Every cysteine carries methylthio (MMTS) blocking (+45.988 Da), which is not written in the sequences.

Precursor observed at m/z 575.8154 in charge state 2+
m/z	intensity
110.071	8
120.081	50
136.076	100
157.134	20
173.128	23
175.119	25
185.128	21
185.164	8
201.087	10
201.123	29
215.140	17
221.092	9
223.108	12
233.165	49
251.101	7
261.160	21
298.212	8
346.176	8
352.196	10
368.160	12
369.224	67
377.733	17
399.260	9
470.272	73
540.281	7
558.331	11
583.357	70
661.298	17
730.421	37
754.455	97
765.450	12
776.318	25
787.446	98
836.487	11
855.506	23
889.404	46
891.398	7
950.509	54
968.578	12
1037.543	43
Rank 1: LSYGFLTPPR, near certain, 99%
Modified residues: none
Chemical formula: C55H83N13O14
Calculated mass: 1149.6182 Da
Bonds covered: 8 of 9
Protein match: Ectonucleotide pyrophosphatase/phosphodiesterase family member 1 (Enpp1, Q924C3)
Protein positions: 716-725
Protein's organism: Rattus norvegicus
Observed mass: 1149.616 Da
Order not fixed by the main ion series: none
Matched peaks: 120.081 imm F | 136.076 imm Y | 173.128 a2 | 175.119 y1 | 201.123 b2 | 215.140 internal-LT | 221.092 internal-YG | 223.108 internal-SY-CO | 233.165 internal-FL-CO | 251.101 internal-SY | 261.160 internal-FL | 346.176 b3-H2O | 352.196 y3-NH3 | 368.160 internal-YGF | 369.224 y3 | 470.272 y4 | 583.357 y5 | 730.421 y6 | 787.446 y7 | 950.509 y8 | 1037.543 y9

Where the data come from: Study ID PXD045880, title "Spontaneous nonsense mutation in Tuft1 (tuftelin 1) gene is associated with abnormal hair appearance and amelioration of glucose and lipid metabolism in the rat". In terms of species, the sample is from Rattus norvegicus. Recorded for this sample: strain: BXH6 recombinant inbred; material: liver; genotype: wild type. The peptides come from proteins digested with trypsin. Fragmentation was carried out by HCD, with Orbitrap Exploris 480 as the instrument.